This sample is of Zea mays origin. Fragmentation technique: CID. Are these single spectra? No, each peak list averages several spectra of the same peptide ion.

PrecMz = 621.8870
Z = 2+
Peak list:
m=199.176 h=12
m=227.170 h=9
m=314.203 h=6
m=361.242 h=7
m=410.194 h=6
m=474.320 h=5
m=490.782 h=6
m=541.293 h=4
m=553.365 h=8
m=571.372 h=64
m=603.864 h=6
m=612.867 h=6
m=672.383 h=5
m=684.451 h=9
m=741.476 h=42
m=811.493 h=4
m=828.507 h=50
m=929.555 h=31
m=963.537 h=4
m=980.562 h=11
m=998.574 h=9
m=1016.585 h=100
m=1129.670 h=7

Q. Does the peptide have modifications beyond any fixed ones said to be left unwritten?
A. None.

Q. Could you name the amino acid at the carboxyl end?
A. K (lysine).

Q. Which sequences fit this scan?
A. LLSTSGLPLLTK
Estimated probability: 99%
Alternative assignments: n/a

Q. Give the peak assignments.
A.
361.242	y3
474.320	y4
571.372	y5
684.451	y6
741.476	y7
828.507	y8
929.555	y9
1016.585	y10
1129.670	y11
227.170	b2
314.203	b3
672.383	b7
553.365	y5-H2O
811.493	y8-NH3
998.574	y10-H2O
541.293	b6-H2O
199.176	a2
612.867	prec-H2O 2+

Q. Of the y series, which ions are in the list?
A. y3, y4, y5, y6, y7, y8, y9, y10 and y11.

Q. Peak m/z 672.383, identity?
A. That's b7 at m/z 672.383, in other words the first 7 residues (LLSTSGL), charge 1+.